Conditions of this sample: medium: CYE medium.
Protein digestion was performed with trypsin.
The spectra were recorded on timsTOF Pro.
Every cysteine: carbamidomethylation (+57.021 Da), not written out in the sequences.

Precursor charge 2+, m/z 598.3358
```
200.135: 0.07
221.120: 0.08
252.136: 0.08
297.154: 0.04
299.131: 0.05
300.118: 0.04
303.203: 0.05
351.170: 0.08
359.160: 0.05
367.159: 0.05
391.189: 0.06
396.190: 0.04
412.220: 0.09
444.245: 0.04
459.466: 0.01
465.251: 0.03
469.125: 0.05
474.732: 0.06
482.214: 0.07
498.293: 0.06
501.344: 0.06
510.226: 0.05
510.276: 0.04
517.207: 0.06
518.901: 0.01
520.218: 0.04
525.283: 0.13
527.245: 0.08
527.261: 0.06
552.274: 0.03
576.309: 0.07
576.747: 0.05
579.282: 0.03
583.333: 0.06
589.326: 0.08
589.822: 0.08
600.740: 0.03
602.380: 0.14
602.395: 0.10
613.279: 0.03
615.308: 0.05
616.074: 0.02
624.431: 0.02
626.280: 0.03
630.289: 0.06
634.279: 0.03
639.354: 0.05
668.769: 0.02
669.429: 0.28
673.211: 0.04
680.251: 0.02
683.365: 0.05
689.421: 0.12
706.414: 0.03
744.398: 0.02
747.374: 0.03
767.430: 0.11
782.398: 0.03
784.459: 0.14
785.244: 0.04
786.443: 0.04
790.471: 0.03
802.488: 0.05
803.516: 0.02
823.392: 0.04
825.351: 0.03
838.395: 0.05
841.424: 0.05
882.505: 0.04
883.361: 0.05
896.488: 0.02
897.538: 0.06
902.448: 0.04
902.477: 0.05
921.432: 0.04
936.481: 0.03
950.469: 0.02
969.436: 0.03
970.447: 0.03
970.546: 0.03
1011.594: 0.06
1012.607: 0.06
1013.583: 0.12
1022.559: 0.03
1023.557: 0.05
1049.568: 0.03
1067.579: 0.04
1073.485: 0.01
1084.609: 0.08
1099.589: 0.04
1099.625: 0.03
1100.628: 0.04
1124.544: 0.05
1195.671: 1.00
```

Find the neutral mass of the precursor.
M = (m/z − 1.00728) × 2 = 1194.657 Da.

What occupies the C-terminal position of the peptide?
K, that is, lysine.

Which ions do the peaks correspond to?
297.154 [int(PAQ)]; 299.131 [b3]; 412.220 [b4]; 501.344 [y4]; 510.226 [b5-NH3]; 527.245 [b5]; 589.326 [precursor-H2O++]; 589.822 [precursor-NH3++]; 669.429 [y6]; 767.430 [y7-NH3]; 784.459 [y7]; 823.392 [b8]; 897.538 [y8]; 936.481 [b9]; 1011.594 [y9]; 1049.568 [b10]; 1195.671 [precursor]

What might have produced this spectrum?
PSNIDPAQLLK
Confidence: very high, 99%

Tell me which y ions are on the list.
y4, y6, y7, y8 and y9.